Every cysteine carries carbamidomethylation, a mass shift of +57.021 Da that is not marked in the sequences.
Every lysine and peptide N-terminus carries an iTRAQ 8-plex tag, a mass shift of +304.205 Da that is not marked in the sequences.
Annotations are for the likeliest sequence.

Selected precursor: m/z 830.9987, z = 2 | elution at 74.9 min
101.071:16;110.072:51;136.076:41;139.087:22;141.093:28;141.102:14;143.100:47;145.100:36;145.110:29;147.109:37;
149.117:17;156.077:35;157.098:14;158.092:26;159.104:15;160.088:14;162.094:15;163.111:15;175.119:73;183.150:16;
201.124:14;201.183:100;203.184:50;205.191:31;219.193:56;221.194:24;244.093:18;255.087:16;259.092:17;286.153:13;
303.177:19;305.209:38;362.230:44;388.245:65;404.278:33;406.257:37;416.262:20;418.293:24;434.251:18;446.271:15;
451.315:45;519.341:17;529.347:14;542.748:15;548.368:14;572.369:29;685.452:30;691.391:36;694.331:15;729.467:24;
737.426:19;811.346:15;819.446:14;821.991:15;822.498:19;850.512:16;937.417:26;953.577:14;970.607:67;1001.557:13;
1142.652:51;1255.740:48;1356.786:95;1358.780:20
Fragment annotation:
  175.119 y1
  303.177 y3
  416.262 y4
  529.347 y5
  729.467 y7
  970.607 y9
  1142.652 y11
  1255.740 y12
  406.257 b1
  519.341 b2
  691.391 b4
  819.446 b5
  158.092 y1-NH3
  286.153 y3-NH3
  953.577 y9-NH3
  1001.557 b7-H2O
  548.368 a3
  821.991 parent-H2O++
  822.498 parent-NH3++
  101.071 Q immonium
Putative peptide: TLGDQLSLLLGAR [very strong, 99%]
Modifications: only the fixed ones; Calculated monoisotopic mass: 1659.9826 Da; Precursor error: +0.1 ppm; Explained intensity: 29%; Bond coverage: 9 of 12; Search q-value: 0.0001; Protein: C-type mannose receptor 2 (MRC2, Q9UBG0); Protein positions: 125-137; Species: Homo sapiens; Measured neutral mass: 1659.983 Da; Order not shown by the fragments: G3-D4, S7-L8, G11-A12

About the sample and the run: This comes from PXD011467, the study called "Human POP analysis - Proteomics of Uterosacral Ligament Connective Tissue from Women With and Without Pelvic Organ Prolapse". The sample under study is from Homo sapiens. Conditions of this sample: material: uterosacral ligament connective tissue. The proteins underwent trypsin digestion. For these measurements the instrument was Q Exactive.